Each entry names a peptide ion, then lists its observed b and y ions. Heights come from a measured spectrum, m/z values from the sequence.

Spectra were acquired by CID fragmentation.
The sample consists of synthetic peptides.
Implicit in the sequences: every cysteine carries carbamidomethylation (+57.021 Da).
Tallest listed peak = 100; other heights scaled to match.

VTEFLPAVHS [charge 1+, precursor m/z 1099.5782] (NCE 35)
342.177 3 y3+
477.234 2 b4+
510.267 55 y5+
590.318 8 b5+
623.351 6 y6+
758.408 9 b7+
770.420 9 y7+
857.477 33 b8+
899.462 5 y8+
994.536 100 b9+
1000.510 2 y9+

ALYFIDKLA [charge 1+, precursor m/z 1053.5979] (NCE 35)
331.234 1 y3+
348.192 3 b3+
446.261 4 y4+
495.260 12 b4+
559.345 2 y5+
608.344 14 b5+
706.413 3 y6+
723.371 9 b6+
851.466 12 b7+
869.477 2 y7+
964.550 100 b8+
982.561 1 y8+

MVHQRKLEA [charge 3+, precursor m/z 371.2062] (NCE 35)
231.116 12 b2+
308.692 2 y5++
326.671 1 b5++
332.182 1 y3+
441.251 100 y7++
447.261 2 b7++
490.785 96 y8++
496.234 6 b4+
511.782 11 b8++

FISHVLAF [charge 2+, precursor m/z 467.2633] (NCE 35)
166.086 3 y1+
261.160 38 b2+
348.192 6 b3+
349.205 1 b6++
384.724 6 b7++
393.729 2 y7++
449.276 7 y4+
586.335 5 y5+
673.367 100 y6+
768.440 4 b7+